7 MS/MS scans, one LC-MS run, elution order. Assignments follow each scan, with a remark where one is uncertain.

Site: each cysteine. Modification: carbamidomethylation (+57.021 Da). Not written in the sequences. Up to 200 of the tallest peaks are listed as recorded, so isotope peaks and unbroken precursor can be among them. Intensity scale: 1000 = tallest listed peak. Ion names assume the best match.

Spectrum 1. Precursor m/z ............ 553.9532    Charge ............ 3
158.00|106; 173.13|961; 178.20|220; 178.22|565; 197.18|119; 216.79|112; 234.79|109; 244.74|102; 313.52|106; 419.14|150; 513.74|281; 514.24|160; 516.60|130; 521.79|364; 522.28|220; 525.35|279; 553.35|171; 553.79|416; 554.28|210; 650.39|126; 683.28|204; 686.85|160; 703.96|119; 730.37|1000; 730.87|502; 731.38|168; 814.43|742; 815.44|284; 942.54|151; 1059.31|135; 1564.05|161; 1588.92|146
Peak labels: y(5)+ (814.43), y(6)+ +K (942.54), y(10)++ (686.85), y(11)++ +S (730.37), a(2)+ (173.13), internal-SSDE (419.14), y(11)++ M+1 (730.87), y(11)++ M+2 (731.38), y(5)+ M+1 (815.44)
Best match: SISSDEVKPHYK[GG]R
Probability correct: 0.90
Elemental formula: C71H114N22O24
Precursor mass error: +0.1 ppm
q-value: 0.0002

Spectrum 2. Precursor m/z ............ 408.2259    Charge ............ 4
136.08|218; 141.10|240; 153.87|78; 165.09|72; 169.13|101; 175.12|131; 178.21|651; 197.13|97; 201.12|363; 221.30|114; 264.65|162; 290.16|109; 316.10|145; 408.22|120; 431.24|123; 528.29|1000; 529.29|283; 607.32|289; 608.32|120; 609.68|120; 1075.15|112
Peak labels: y(1)+ +R (175.12), y(4)+ +AAN (431.24), y(5)+ +P (528.29), y(5)++ (264.65), b(6)+ (607.32), a(2)+ (201.12), internal-PV-CO (169.13), internal-PV (197.13), y(5)+ M+1 (529.29), b(6)+ M+1 (608.32)
Best match: DLIHGAPVGK[GG]PAANR
Probability correct: 0.90
Elemental formula: C70H116N24O21
Precursor mass error: -0.1 ppm
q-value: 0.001

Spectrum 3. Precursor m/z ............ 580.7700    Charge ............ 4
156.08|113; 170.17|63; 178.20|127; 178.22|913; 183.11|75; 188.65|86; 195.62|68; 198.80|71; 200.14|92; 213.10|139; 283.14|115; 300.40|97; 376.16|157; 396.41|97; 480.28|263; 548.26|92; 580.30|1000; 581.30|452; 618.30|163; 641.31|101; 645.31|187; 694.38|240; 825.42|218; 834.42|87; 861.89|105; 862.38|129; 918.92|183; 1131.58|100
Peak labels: y(1)+ +H (156.08), y(2)+ +G (213.10), y(3)+ +Y (376.16), y(4)+ +K[GG] (618.30), y(12)++ (861.89), b(9)-NH3++ (548.26), a(2)+ (200.14)
Best match: QVCPLDNREWEFQK[GG]YGH
Probability correct: 0.90
Elemental formula: C102H146N30O31S
Precursor mass error: +0.8 ppm
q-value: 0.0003

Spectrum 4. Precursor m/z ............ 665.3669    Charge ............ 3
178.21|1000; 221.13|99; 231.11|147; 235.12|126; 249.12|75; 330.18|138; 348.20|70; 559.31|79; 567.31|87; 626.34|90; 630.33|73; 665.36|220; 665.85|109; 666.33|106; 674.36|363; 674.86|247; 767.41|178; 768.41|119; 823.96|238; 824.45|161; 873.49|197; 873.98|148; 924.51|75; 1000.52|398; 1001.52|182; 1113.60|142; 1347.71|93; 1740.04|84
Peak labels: y(8)+ (1000.52), y(9)+ +L (1113.60), y(11)+ +PH (1347.71), y(11)++ (674.36), y(13)++ +SV (767.41), y(14)++ +I (823.96), y(15)++ +V (873.49), b(2)+ +FT (249.12), b(3)+ +V (348.20), b(2)-H2O+ (231.11), b(3)-H2O+ (330.18), a(2)+ (221.13), parent+++ (665.36), internal-PH (235.12), y(14)++ M+1 (824.45), y(15)++ M+1 (873.98), y(8)+ M+1 (1001.52)
Best match: FTVISVPHLPEK[GG]QATGR
Probability correct: 0.90
Elemental formula: C89H144N26O26
Precursor mass error: +2.2 ppm
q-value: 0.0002

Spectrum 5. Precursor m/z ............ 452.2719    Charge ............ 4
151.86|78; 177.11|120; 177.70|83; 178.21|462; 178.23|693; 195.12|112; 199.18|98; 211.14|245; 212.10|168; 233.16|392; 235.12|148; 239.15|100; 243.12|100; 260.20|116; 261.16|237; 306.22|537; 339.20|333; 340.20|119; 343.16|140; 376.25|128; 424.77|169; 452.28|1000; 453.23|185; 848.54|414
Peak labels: y(2)+ +LK (260.20), y(7)++ (376.25), y(8)+ +P (848.54), y(8)++ (424.77), b(2)+ +FI (261.16), a(2)+ (233.16), internal-LDN (343.16)
Best match: FILDNLK[GG]PHLVAALK
Probability correct: 0.90
Elemental formula: C85H140N22O21
Precursor mass error: +1.2 ppm
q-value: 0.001

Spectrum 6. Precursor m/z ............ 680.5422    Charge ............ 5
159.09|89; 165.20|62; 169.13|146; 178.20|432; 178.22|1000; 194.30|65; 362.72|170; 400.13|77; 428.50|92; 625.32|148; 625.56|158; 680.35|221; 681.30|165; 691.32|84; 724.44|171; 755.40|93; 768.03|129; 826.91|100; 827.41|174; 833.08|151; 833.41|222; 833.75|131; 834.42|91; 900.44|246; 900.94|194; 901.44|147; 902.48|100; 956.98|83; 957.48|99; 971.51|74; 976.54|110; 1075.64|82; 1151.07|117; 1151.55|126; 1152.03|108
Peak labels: y(6)+ (724.44), y(6)++ (362.72), y(13)++ (826.91), y(14)++ +F (900.44), y(15)++ +L (956.98), y(20)+++ (833.08), b(7)+ (755.40), b(8)+ +F (902.48), Imm-W (159.09), y(13)++ M+1 (827.41), y(20)+++ M+1 (833.41), y(20)+++ M+2 (833.75), y(14)++ M+1 (900.94), y(14)++ M+2 (901.44), y(15)++ M+1 (957.48)
Best match: LNKDNLGFPVSDWLFSMWHYSHPPLLER
Probability correct: 0.90
Elemental formula: C160H228N40O41S
Precursor mass error: +1.2 ppm
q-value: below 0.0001

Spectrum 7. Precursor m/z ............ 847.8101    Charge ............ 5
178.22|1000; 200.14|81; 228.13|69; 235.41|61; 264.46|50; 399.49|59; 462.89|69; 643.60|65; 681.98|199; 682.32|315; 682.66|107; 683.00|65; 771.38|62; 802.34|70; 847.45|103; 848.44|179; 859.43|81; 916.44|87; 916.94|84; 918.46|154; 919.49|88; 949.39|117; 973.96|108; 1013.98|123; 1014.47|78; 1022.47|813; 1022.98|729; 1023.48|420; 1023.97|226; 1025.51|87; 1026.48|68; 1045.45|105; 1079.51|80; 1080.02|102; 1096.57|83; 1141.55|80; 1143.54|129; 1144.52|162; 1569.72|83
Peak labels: y(9)+ (1141.55), y(15)++ (916.44), y(16)++ +D (973.96), y(17)++ +P (1022.47), y(17)+++ (681.98), y(26)+++ (1025.51), b(2)+ +NL (228.13), b(7)+ (802.34), b(8)+ +F (949.39), b(19)++ (1096.57), y(17)-NH3++ (1013.98), b(9)-NH3+ (1045.45), b(10)-H2O+ (1143.54), b(10)-NH3+ (1144.52), a(2)+ (200.14), y(17)+++ M+1 (682.32), y(17)+++ M+2 (682.66), y(17)+++ M+3 (683.00), y(15)++ M+1 (916.94), y(17)++ M+1 (1022.98), y(17)++ M+2 (1023.48), y(17)++ M+3 (1023.97)
Best match: NLNEDDTFLVFSK[GG]AELGALPDDFIDSLEKTDDDKYK
Probability correct: 0.60
Next best: other, 0.40

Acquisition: The sample originates from Homo sapiens. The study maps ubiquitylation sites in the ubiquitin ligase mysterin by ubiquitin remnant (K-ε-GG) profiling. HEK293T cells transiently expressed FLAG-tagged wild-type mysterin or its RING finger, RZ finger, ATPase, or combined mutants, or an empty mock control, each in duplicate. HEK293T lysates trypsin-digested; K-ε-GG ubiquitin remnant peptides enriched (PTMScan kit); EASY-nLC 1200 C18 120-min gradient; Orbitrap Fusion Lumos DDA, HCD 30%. Experimental condition: strain: HEK293T; material: cells; genotype: mysterin RING finger mutant (H4014N) overexpression; extract: K-ε-GG ubiquitin remnant peptide enrichment. Protein digestion was performed with trypsin. Fragmentation was carried out by HCD, with Orbitrap Fusion Lumos as the instrument.